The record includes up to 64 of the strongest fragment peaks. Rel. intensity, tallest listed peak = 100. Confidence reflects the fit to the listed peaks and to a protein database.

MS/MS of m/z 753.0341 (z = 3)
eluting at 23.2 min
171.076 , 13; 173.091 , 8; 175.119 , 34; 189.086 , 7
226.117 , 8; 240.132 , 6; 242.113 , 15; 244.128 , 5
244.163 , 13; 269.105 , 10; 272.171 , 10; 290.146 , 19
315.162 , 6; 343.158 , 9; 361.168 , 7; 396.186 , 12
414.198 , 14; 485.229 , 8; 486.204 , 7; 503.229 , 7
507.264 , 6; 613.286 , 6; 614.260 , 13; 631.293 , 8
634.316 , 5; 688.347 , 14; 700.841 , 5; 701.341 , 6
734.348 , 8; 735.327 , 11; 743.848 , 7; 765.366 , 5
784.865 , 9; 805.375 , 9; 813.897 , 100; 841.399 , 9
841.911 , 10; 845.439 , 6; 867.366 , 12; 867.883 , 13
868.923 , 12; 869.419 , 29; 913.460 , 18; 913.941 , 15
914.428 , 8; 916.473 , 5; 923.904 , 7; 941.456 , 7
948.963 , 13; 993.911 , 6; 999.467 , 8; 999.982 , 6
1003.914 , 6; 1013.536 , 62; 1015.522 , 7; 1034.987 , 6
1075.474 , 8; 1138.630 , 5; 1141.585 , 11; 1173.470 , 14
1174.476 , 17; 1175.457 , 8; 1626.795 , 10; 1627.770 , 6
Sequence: STATAAQPEMQQPASTEKQPR
Assignment confidence: very high
Modifications: none | Calculated mass: 2256.0805 Da | Error: +0.0 ppm | Bonds covered: 13 of 20 | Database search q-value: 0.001 | Source protein: Small ribosomal subunit protein uS9m (A0A7M7LM20) | Neutral mass: 2256.080 Da
Annotation:
171.076 b2-H2O
173.091 internal-TA
175.119 y1
189.086 b2
226.117 internal-QP
242.113 b3-H2O
244.128 internal-ATA
272.171 y2
315.162 internal-ATAA
343.158 b4-H2O
361.168 b4
414.198 b5-H2O
485.229 b6-H2O
507.264 y9^2
613.286 b7-H2O
631.293 b7
700.841 y12^2
701.341 y12^2+i
765.366 y13^2
805.375 y14-NH3^2
813.897 y14^2
845.439 y7
868.923 y15-H2O^2
869.419 y15-NH3^2
913.460 y16^2
916.473 y8
948.963 y17^2
999.467 y18^2
1013.536 y9
1034.987 y19^2
1141.585 y10
1626.795 y14

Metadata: Taxon: Nasonia vitripennis. Protease: trypsin. The data come from Q Exactive HF.